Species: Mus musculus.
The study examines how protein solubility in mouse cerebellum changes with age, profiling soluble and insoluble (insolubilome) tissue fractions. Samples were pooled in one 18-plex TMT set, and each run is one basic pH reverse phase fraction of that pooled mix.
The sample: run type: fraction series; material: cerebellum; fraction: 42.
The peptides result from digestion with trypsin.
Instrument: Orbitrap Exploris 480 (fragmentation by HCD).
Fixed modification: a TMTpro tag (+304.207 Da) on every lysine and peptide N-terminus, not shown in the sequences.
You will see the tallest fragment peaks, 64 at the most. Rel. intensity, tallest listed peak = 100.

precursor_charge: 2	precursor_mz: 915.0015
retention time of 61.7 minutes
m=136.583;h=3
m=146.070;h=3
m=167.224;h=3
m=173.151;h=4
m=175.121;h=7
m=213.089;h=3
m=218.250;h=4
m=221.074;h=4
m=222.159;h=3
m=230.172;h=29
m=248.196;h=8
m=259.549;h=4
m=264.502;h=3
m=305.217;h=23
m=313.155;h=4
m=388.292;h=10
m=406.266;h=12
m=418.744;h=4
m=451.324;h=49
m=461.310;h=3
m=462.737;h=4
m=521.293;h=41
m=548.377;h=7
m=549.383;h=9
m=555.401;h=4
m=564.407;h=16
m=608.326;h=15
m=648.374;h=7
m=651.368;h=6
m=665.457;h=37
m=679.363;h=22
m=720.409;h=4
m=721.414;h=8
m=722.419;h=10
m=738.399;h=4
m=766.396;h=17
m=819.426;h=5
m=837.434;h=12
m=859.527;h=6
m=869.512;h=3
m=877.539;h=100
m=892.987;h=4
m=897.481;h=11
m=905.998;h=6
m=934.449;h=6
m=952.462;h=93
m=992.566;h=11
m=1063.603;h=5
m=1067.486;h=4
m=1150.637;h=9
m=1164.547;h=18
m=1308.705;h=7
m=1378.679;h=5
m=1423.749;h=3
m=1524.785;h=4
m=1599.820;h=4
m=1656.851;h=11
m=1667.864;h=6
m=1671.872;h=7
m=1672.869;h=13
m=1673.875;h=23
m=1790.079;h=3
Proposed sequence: TDSASADPDTLK
ID confidence: 99%
Mods: only the fixed ones; Calculated mass: 1827.9711 Da; Protein match: Serine/threonine-protein kinase SMG1 (Smg1, Q8BKX6)
Assignments:
- 213.09: internal-DP
- 305.22: cleaved tag
- 406.27: b1
- 451.32: y1
- 521.29: b2
- 564.41: y2
- 608.33: b3
- 651.37: a4
- 665.46: y3
- 679.36: b4
- 738.40: a5
- 766.40: b5
- 819.43: b6-H2O
- 837.43: b6
- 859.53: y5-H2O
- 877.54: y5
- 906.00: precursor-H2O^2
- 934.45: b7-H2O
- 952.46: b7
- 992.57: y6
- 1063.60: y7
- 1150.64: y8
- 1164.55: b9
- 1308.71: y10
- 1378.68: b11